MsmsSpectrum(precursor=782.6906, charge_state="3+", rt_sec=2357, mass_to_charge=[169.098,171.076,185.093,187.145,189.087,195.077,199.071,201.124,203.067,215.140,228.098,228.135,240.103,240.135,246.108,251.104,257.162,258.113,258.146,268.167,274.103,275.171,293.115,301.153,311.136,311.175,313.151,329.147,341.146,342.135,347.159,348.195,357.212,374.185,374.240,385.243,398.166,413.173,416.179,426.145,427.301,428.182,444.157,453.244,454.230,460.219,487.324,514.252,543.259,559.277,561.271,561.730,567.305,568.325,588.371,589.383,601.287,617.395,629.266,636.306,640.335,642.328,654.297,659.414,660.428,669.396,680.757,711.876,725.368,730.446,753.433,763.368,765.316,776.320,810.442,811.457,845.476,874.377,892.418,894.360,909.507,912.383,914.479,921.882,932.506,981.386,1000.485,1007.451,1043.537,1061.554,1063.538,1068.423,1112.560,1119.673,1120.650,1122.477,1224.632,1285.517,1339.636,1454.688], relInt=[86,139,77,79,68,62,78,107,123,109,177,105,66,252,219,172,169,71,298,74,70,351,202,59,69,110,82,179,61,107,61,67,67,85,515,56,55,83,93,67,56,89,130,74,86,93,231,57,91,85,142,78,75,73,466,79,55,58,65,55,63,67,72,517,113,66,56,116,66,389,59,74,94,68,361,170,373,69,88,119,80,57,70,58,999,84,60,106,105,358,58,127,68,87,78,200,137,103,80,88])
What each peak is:
m/z 275.171: y2
m/z 374.240: y3
m/z 487.324: y4
m/z 588.371: y5
m/z 659.414: y6
m/z 730.446: y7
m/z 845.476: y8
m/z 932.506: y9
m/z 1061.554: y10
m/z 1224.632: y11
m/z 1339.636: y12
m/z 1454.688: y13
m/z 246.108: b3
m/z 347.159: b4
m/z 763.368: b7
m/z 561.730: b10^2
m/z 1285.517: b11
m/z 257.162: y2-H2O
m/z 258.146: y2-NH3
m/z 357.212: y3-NH3
m/z 1043.537: y10-H2O
m/z 228.098: b3-H2O
m/z 329.147: b4-H2O
m/z 416.179: b5-H2O
m/z 874.377: b8-H2O
m/z 171.076: int ST-H2O
m/z 187.145: int TI-CO
m/z 189.087: int ST
m/z 203.067: int SD
m/z 215.140: int TI
m/z 228.135: int VQ
m/z 274.103: int SDA
m/z 293.115: int YE
m/z 385.243: int ATIV
Candidates, best first:
1. TGSTSSK[GG]EDDYESDAATIVQK	98%
Mods: a diglycine remnant of ubiquitin on K7; Chemical formula: C95H152N26O43; Calculated mass: 2345.0507 Da; Mass error: -0.3 ppm; Share of listed intensity explained: 55%; Observed mass: 2345.050 Da

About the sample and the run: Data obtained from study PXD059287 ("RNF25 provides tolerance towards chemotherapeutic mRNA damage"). This sample is of Homo sapiens origin. The study asks how cells tolerate RNA damage caused by the chemotherapeutic nucleoside analogue azacytidine, and identifies RNF25 as a resistance factor and GCN1/GCN2 as mediators of the integrated stress response. Triple-SILAC-labelled HAP1 cells of different genotypes (control AAVS, RNF25, GCN1 or GCN2 knockout) were treated with cytidine or azacytidine for 4 hours. Labels were pooled, and ubiquitylome (diGly) and phosphoproteome enrichments were analysed. SILAC HAP1 lysates (RIPA, 500 mM NaCl, sonication) pooled 1:1:1, acetone precipitated, trypsin digested; diGly antibody or TiO2 enrichment, SCX fractionation, StageTips; nanoLC C18 55 cm, DDA top15 HCD on Orbitrap. Recorded for this sample: strain: HAP1; material: cells; dose: 5 µM; time: 4 hours; extract: diGly (ubiquitin remnant) peptide enrichment. The peptides come from proteins digested with trypsin. Instrument: Q Exactive Plus, HCD.